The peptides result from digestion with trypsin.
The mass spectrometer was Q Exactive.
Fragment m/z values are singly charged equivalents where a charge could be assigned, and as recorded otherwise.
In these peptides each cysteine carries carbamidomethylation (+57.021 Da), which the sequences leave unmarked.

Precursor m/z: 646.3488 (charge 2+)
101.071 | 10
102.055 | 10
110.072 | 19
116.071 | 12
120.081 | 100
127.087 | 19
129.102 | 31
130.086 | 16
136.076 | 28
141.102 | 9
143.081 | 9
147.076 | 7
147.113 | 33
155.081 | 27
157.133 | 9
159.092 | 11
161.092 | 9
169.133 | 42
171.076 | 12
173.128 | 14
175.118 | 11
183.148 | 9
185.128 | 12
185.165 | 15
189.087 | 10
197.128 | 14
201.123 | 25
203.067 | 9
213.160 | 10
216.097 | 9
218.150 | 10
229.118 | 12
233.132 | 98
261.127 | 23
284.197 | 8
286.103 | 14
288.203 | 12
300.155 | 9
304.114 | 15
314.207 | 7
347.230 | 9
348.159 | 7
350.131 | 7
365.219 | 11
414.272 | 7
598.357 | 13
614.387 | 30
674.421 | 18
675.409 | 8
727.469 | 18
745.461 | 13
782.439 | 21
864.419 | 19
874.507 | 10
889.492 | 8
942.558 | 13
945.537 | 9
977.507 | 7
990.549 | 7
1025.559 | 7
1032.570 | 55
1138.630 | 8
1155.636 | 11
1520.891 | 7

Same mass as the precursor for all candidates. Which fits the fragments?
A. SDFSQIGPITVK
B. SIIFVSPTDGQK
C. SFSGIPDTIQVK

SDFSQIGPITVK, listed as A. Counting the matched b and y ions gives 7 for A, 3 for B and 1 for C.

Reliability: very high
Fragment annotation:
* 147.113 = y1+
* 347.230 = y3+
* 614.387 = y6+
* 727.469 = y7+
* 942.558 = y9+
* 203.067 = b2+
* 350.131 = b3+
* 129.102 = y1-H2O+
* 130.086 = y1-NH3+
* 314.207 = ITV internal
* 101.071 = imm Q
* 120.081 = imm F